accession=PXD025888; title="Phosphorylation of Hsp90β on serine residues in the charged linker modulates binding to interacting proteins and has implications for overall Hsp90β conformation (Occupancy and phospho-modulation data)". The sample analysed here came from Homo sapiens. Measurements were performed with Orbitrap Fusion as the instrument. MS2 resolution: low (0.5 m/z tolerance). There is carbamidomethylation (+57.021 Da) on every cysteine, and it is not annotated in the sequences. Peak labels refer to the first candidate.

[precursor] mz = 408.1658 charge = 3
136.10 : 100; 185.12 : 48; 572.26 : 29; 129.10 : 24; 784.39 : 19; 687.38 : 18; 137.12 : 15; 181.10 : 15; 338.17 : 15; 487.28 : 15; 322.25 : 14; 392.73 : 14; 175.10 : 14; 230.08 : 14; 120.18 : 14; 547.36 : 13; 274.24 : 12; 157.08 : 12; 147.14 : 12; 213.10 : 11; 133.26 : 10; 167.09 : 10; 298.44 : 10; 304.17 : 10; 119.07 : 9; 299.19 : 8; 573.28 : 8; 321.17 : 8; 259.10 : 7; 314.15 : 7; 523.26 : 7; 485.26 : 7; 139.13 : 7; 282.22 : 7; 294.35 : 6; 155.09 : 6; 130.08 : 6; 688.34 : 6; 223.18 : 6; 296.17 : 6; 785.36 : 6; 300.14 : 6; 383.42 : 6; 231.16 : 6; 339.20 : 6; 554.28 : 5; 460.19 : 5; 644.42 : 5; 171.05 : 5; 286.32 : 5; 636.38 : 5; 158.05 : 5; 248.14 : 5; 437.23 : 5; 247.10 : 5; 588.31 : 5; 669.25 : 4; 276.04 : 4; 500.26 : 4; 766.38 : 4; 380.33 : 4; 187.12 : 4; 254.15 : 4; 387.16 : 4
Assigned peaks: 185.12 y1 +R[+10.0083]; 322.25 y2 +H; 485.26 y3 +Y; 572.26 y4 +S; 687.38 y5 +D; 230.08 y5³⁺; 784.39 y6 +P; 392.73 y6²⁺; 167.09 y1-H2O; 304.17 y2-H2O; 296.17 a2; 136.10 imm(Y); 573.28 y4+i; 688.34 y5+i; 785.36 y6+i
Matches:
  YCDPDSYHR[+10.0083] | confident, 99%
Monoisotopic mass: 1221.4748 Da; Cleavages seen: 6 of 8; Protein: Splicing factor U2AF 65 kDa subunit (U2AF2, P26368); Protein's organism: Homo sapiens; Precursor neutral mass: 1221.476 Da; Stretches of unproven order: Y1-D3